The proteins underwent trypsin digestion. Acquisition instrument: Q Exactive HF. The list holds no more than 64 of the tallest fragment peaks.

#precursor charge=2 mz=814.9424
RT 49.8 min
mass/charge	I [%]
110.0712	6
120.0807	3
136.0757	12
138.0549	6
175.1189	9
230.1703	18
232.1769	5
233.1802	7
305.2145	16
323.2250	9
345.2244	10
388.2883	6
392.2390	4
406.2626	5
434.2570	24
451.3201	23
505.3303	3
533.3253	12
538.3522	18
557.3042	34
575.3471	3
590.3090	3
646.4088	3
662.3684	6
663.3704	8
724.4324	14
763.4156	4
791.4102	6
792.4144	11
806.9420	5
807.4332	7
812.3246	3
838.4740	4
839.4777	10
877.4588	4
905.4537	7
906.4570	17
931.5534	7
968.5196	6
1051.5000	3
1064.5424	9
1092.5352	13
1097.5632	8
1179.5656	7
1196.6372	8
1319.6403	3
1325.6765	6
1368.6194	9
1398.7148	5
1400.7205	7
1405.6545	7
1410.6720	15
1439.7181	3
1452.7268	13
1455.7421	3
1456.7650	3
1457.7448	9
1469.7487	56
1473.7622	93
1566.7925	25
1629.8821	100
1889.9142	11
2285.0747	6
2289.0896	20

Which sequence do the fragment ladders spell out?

The precursor sits at m/z 814.9424 with charge 2+, so the neutral mass is 1627.870 Da.

y ions in order from the C-terminus, measured from water plus a proton (19.018):
y1 451.3201: +432.3023 = K(+304.21)
y2 538.3522: +87.0321 = S
y3 724.4324: +186.0802 = W
y4 838.4740: +114.0416 = N
Whole peptide (MH+) minus the last y ion: 790.40 = a gap, not read here

The b series is read from the N-terminus and starts from a proton (1.007):
b1 434.2570: +433.2497 = E with the terminal +304.21
b2 533.3253: +99.0683 = V
b3 662.3684: +129.0431 = E
b4 791.4102: +129.0418 = E
b5 905.4537: +114.0435 = N
Difference between MH+ less water and the last b ion: 705.41 = a gap, not read here

Assigned peptide [TMTpro]-EVEENWSK[TMTpro], theoretical mass 1627.870 Da.

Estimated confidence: near certain, 99%
Interpreted peaks:
- y1 +K[TMTpro], 451.3201
- y2 +S, 538.3522
- y3 +W, 724.4324
- y4 +N, 838.4740
- b1 +[TMTpro]-E, 434.2570
- b2 +V, 533.3253
- b3 +E, 662.3684
- b4 +E, 791.4102
- b5 +N, 905.4537
- a1, 406.2626
- a2, 505.3303
- a4, 763.4156
- a5, 877.4588
- whole tag, 305.2145